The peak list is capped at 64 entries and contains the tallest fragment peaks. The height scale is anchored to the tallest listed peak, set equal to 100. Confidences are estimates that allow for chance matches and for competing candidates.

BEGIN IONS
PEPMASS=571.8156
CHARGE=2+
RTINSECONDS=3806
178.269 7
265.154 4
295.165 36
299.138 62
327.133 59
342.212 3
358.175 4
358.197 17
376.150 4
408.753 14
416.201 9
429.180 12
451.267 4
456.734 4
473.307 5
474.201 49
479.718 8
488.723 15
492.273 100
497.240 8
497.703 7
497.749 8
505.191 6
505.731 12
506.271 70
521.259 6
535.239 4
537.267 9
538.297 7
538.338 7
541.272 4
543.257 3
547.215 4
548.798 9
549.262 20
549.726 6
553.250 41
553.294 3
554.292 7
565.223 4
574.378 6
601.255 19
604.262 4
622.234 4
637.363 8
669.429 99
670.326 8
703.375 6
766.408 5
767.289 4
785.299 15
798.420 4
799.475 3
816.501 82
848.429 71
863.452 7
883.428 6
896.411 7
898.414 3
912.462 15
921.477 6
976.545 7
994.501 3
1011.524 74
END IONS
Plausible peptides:
  YYFPVKNVI - confident, 99%
Theoretical neutral mass: 1141.6172 Da
Explained intensity: 54%
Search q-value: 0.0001
Precursor neutral mass: 1141.617 Da
Peak identities: 473.31 is y4, 669.43 is y6, 816.50 is y7, 408.75 is y7++, 327.13 is b2, 474.20 is b3, 670.33 is b5, 798.42 is b6, 912.46 is b7, 456.73 is b7++, 1011.52 is b8, 506.27 is b8++, 799.48 is y7-NH3, 553.25 is b4-H2O, 994.50 is b8-NH3, 497.75 is b8-NH3++, 299.14 is a2, 342.21 is internal VKN, 538.34 is internal PVKNV

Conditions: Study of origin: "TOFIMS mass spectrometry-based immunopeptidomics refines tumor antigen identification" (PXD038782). Taxon: Homo sapiens. The sample: extract: HLA ligand immunoaffinity purification; method: Orbitrap Fusion Lumos DDA. No protease digestion was performed before the peptides were measured. Peptides were fragmented with CID.